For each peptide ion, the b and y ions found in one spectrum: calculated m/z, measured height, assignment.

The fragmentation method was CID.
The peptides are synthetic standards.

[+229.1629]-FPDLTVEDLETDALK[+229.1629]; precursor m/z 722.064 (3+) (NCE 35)
376.276 | 100 y1,
377.239 | 24 b1,
489.360 | 58 y2,
560.397 | 19 y3,
589.318 | 3 b3,
631.838 | 3 y9(2+),
675.424 | 17 y4,
702.402 | 10 b4,
776.472 | 17 y5,
803.450 | 25 b5,
902.518 | 12 b6,
905.514 | 7 y6,
1031.561 | 7 b7,
1146.588 | 10 b8,
1259.672 | 7 b9,
1388.715 | 3 b10

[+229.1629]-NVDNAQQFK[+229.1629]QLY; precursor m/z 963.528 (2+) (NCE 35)
344.213 | 9 b1,
443.282 | 7 b2,
558.308 | 54 b3,
672.351 | 10 b4,
743.389 | 11 b5,
752.420 | 34 b9(2+),
780.482 | 12 y4,
816.449 | 84 b10(2+),
871.447 | 12 b6,
872.991 | 100 b11(2+),
927.550 | 15 y5,
999.506 | 10 b7,
1055.609 | 10 y6,
1146.574 | 9 b8,
1183.667 | 9 y7,
1254.704 | 8 y8,
1368.747 | 52 y9,
1483.774 | 12 y10,
1503.832 | 2 b9,
1582.843 | 6 y11

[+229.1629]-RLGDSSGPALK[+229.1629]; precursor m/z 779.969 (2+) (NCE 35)
376.276 | 12 y1,
386.271 | 4 b1,
489.360 | 5 y2,
499.355 | 2 b2,
500.275 | 2 b8(2+),
535.793 | 2 b9(2+),
556.377 | 2 b3,
592.335 | 1 b10(2+),
657.450 | 6 y4,
671.404 | 100 b4,
714.471 | 8 y5,
758.436 | 7 b5,
801.503 | 3 y6,
845.468 | 2 b6,
888.535 | 92 y7,
902.489 | 3 b7,
1003.562 | 1 y8,
1060.584 | 2 y9,
1070.579 | 3 b9,
1173.668 | 6 y10,
1183.663 | 6 b10

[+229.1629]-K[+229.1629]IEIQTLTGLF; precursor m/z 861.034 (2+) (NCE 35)
535.852 | 15 b5(2+),
586.376 | 36 b6(2+),
587.428 | 5 b1,
642.918 | 42 b7(2+),
693.442 | 47 b8(2+),
700.512 | 5 b2,
721.953 | 100 b9(2+),
778.495 | 52 b10(2+),
779.430 | 40 y7,
829.555 | 10 b3,
942.639 | 7 b4,
1021.556 | 1 y9,
1070.697 | 9 b5,
1171.745 | 5 b6,
1284.829 | 6 b7,
1385.877 | 1 b8,
1442.898 | 1 b9

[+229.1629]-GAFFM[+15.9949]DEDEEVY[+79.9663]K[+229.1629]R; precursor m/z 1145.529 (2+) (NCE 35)
358.229 | 5 b2,
505.297 | 14 b3,
532.377 | 4 y2,
624.297 | 9 y7(2+),
652.366 | 19 b4,
688.818 | 4 y8(2+),
746.332 | 2 y9(2+),
775.406 | 16 y3,
799.401 | 10 b5,
819.850 | 3 y10(2+),
874.475 | 24 y4,
893.384 | 4 y11(2+),
914.428 | 100 b6,
966.918 | 7 y12(2+),
1002.437 | 8 y13(2+),
1003.518 | 16 y5,
1043.471 | 51 b7,
1058.473 | 19 b13(2+),
1132.560 | 27 y6,
1158.497 | 64 b8,
1247.587 | 22 y7,
1287.540 | 18 b9,
1376.630 | 33 y8,
1416.583 | 12 b10,
1491.657 | 10 y9,
1515.651 | 9 b11,
1638.692 | 4 y10,
1758.681 | 1 b12,
1785.760 | 4 y11,
1932.829 | 1 y12

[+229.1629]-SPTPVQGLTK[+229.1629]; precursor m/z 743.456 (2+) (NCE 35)
317.202 | 58 b1,
376.276 | 21 y1,
388.247 | 2 y5(2+),
414.255 | 3 b2,
477.323 | 36 y2,
486.308 | 21 y7(2+),
515.303 | 38 b3,
536.832 | 4 y8(2+),
585.358 | 23 y9(2+),
590.407 | 9 y3,
612.355 | 1 b4,
647.429 | 60 y4,
711.424 | 26 b5,
775.488 | 29 y5,
839.482 | 23 b6,
874.556 | 5 y6,
896.504 | 8 b7,
971.609 | 77 y7,
1009.588 | 15 b8,
1072.656 | 5 y8,
1110.636 | 12 b9,
1169.709 | 100 y9

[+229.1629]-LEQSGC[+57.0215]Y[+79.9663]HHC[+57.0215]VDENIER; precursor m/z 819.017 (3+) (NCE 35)
304.162 | 3 y2,
330.669 | 2 y5(2+),
343.254 | 12 b1,
388.183 | 2 y6(2+),
417.246 | 7 y3,
472.297 | 20 b2,
517.732 | 2 y8(2+),
531.289 | 19 y4,
586.262 | 54 y9(2+),
600.355 | 20 b3,
642.768 | 31 b8(2+),
654.791 | 13 y10(2+),
660.331 | 73 y5,
687.387 | 15 b4,
711.297 | 42 b9(2+),
744.409 | 25 b5,
775.358 | 51 y6,
776.306 | 43 y11(2+),
791.312 | 30 b10(2+),
840.847 | 7 b11(2+),
856.321 | 5 y12(2+),
874.427 | 34 y7,
884.832 | 8 y13(2+),
898.360 | 100 b12(2+),
904.440 | 12 b6,
928.348 | 20 y14(2+),
962.881 | 18 b13(2+),
1019.903 | 9 b14(2+),
1034.457 | 78 y8,
1056.899 | 8 y16(2+),
1076.445 | 7 b15(2+),
1140.966 | 56 b16(2+),
1147.469 | 21 b7,
1171.516 | 37 y9,
1284.528 | 32 b8,
1308.575 | 6 y10,
1795.713 | 1 b12

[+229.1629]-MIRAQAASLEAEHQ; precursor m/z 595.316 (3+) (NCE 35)
284.135 | 4 y2,
442.709 | 1 y8(2+),
484.215 | 3 y4,
486.287 | 1 b7(2+),
529.803 | 2 b8(2+),
542.257 | 1 y10(2+),
577.775 | 2 y11(2+),
650.866 | 24 b10(2+),
686.384 | 19 b11(2+),
750.906 | 100 b12(2+),
813.374 | 2 y7,
819.435 | 15 b13(2+)

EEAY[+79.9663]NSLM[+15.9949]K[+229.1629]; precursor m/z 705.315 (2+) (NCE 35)
259.092 | 1 b2,
330.130 | 4 b3,
376.276 | 76 y1,
419.239 | 2 y5(2+),
523.311 | 100 y2,
540.754 | 21 y6(2+),
573.159 | 12 b4,
576.272 | 44 y7(2+),
636.395 | 47 y3,
640.793 | 5 y8(2+),
687.202 | 72 b5,
723.427 | 42 y4,
774.234 | 5 b6,
837.470 | 55 y5,
887.318 | 10 b7,
1034.354 | 13 b8,
1080.500 | 11 y6,
1151.537 | 4 y7

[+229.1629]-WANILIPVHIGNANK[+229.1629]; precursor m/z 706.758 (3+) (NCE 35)
376.276 | 6 y1,
416.250 | 2 b1,
423.256 | 3 y6(2+),
487.287 | 2 b2,
490.319 | 16 y2,
491.785 | 42 y7(2+),
561.356 | 12 y3,
589.846 | 37 y9(2+),
601.330 | 9 b3,
637.385 | 38 b9(2+),
646.388 | 3 y10(2+),
675.399 | 17 y4,
693.927 | 7 b10(2+),
714.414 | 20 b4,
722.437 | 16 b11(2+),
732.420 | 94 y5,
779.459 | 8 b12(2+),
814.977 | 10 b13(2+),
816.493 | 2 y13(2+),
827.498 | 40 b5,
845.504 | 43 y6,
852.012 | 2 y14(2+),
871.999 | 7 b14(2+),
940.582 | 100 b6,
982.563 | 17 y7,
1037.635 | 1 b7,
1081.632 | 2 y8,
1136.703 | 26 b8,
1178.684 | 16 y9,
1273.762 | 2 b9

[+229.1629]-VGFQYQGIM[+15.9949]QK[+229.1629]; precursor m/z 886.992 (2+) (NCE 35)
329.239 | 54 b1,
376.276 | 54 y1,
386.260 | 24 b2,
475.271 | 1 y6(2+),
504.334 | 43 y2,
533.328 | 59 b3,
556.802 | 1 y7(2+),
651.370 | 55 y3,
661.387 | 97 b4,
722.876 | 2 y10(2+),
764.454 | 9 y4,
821.475 | 79 y5,
824.450 | 76 b5,
949.534 | 35 y6,
952.509 | 100 b6,
1009.530 | 22 b7,
1112.597 | 63 y7,
1122.615 | 90 b8,
1240.656 | 38 y8,
1269.650 | 19 b9,
1387.724 | 14 y9,
1397.708 | 26 b10,
1444.746 | 80 y10

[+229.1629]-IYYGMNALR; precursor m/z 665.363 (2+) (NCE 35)
288.203 | 2 y2,
302.665 | 2 y5(2+),
343.254 | 37 b1,
359.240 | 3 y3,
473.283 | 4 y4,
506.318 | 35 b2,
604.324 | 4 y5,
661.345 | 2 y6,
669.381 | 6 b3,
726.402 | 24 b4,
824.408 | 34 y7,
857.443 | 17 b5,
971.486 | 18 b6,
987.472 | 100 y8,
1042.523 | 38 b7,
1155.607 | 22 b8

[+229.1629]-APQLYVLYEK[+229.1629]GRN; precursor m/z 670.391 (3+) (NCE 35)
301.207 | 23 b1,
352.224 | 13 y4(2+),
498.277 | 5 y6(2+),
526.319 | 12 b3,
554.819 | 8 y7(2+),
604.353 | 7 y8(2+),
639.403 | 38 b4,
685.885 | 5 y9(2+),
703.441 | 3 y4,
742.427 | 5 y10(2+),
802.466 | 20 b5,
806.456 | 5 y11(2+),
832.484 | 23 y5,
854.983 | 100 y12(2+),
861.006 | 12 b11(2+),
901.534 | 17 b6,
995.547 | 10 y6,
1014.619 | 8 b7,
1108.631 | 5 y7,
1306.724 | 8 b9